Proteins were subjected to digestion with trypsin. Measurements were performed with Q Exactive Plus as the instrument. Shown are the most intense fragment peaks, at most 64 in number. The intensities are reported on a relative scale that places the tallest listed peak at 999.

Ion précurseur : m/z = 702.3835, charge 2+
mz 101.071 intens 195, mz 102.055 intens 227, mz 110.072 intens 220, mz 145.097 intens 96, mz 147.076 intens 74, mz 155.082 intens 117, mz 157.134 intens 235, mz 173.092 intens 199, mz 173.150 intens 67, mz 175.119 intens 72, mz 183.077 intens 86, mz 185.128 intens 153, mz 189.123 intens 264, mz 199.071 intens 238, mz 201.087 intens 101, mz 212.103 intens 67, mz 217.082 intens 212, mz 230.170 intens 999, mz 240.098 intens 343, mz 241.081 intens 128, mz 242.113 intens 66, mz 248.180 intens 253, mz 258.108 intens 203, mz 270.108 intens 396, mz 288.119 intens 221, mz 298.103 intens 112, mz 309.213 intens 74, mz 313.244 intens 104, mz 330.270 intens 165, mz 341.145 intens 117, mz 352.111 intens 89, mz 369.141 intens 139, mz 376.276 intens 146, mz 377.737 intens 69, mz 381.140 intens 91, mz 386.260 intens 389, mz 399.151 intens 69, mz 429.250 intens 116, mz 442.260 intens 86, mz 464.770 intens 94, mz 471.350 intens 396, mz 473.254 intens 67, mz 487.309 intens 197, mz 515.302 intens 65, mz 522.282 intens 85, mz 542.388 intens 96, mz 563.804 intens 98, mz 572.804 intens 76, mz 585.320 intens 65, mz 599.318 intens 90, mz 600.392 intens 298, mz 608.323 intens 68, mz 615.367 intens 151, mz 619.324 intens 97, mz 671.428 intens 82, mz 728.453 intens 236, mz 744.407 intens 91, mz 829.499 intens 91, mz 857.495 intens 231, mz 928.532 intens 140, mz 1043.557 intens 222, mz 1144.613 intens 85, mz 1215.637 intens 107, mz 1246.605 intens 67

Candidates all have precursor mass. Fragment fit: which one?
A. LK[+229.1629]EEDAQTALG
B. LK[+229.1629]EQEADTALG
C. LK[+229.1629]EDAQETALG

B (LK[+229.1629]EQEADTALG). Tally of matched b and y ions: 9 for A, 14 for B and 9 for C.

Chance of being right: 99%
Annotation: 101.071 = immonium Q, 102.055 = immonium E, 189.123 = y(2), 230.170 = intact tag, 270.108 = internal ADT-H2O, 288.119 = internal ADT, 429.250 = b(5)²⁺, 464.770 = b(6)²⁺, 471.350 = b(2), 522.282 = b(7)²⁺, 563.804 = b(8)-H2O²⁺, 572.804 = b(8)²⁺, 599.318 = b(9)-H2O²⁺, 600.392 = b(3), 608.323 = b(9)²⁺, 615.367 = internal K[+229.1629]EQ, 728.453 = b(4), 744.407 = internal K[+229.1629]EQE, 829.499 = a(5), 857.495 = b(5), 928.532 = b(6), 1043.557 = b(7), 1144.613 = b(8), 1215.637 = b(9)